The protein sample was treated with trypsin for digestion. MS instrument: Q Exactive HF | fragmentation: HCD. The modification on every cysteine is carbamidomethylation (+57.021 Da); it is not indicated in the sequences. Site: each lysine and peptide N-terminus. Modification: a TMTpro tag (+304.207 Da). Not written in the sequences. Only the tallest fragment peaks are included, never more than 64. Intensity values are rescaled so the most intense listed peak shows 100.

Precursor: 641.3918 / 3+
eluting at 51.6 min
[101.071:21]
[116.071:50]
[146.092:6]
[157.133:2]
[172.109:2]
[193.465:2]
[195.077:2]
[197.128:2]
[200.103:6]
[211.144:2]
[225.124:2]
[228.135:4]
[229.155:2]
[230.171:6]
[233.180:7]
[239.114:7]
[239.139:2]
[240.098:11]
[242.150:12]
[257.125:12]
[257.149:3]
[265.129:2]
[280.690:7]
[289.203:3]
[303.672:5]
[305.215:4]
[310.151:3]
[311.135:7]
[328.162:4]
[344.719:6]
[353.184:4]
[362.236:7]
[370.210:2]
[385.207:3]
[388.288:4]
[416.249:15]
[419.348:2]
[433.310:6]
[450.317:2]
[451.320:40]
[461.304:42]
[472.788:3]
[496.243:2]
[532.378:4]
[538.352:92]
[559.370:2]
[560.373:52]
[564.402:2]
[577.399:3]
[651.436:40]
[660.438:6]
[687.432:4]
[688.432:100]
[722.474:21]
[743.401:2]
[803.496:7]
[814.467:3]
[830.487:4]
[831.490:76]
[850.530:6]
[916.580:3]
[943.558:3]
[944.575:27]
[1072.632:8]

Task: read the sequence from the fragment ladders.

The 3+ precursor ion, m/z 641.3918, has neutral mass 1921.154 Da.

With water plus a proton (19.018) as the starting point, the y ladder from the C-terminus reads:
y1 451.320: +432.302 = K(+304.21)
y2 538.352: +87.032 = S
y3 651.436: +113.084 = L/I
y4 722.474: +71.038 = A
y5 850.530: +128.056 = Q
Spacing between the final y ion and MH+: 1071.63 = a gap that this step does not resolve

b ions in order from the N-terminus, measured from a proton (1.007):
b1 362.236: +361.229 = G with the terminal +304.21
b2 461.304: +99.068 = V
b3 560.373: +99.069 = V
b4 688.432: +128.059 = Q
b5 831.490: +143.058 = E(+14.02)
b6 944.575: +113.085 = L/I
b7 1072.632: +128.057 = Q

With a calculated mass of 1921.149 Da, GVVQE[Methyl]LQQAISK is the matched peptide. The ladders do not distinguish L from I.

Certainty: highly likely, 90%
What each peak is: 688.432 -> b4+ | 538.352 -> y2+ | 831.490 -> b5+ | 560.373 -> b3+ | 461.304 -> b2+ | 651.436 -> y3+ | 451.320 -> y1+ | 944.575 -> b6+ | 722.474 -> y4+ | 101.071 -> imm(Q) | 257.125 -> QQ internal | 242.150 -> LQ internal | 1072.632 -> b7+ | 803.496 -> a5+ | 362.236 -> b1+ | 433.310 -> a2+ | 200.103 -> QA internal | 660.438 -> a4+ | 850.530 -> y5+ | 228.135 -> VQ internal | 532.378 -> a3+ | 305.215 -> whole tag | 328.162 -> QQA internal | 814.467 -> b5-NH3+ | 916.580 -> a6+ | 257.149 -> E[Methyl]L internal | 385.207 -> QE[Methyl]L internal | 229.155 -> E[Methyl]L-CO internal | 239.139 -> E[Methyl]L-H2O internal | 370.210 -> LQQ internal | 172.109 -> QA-CO internal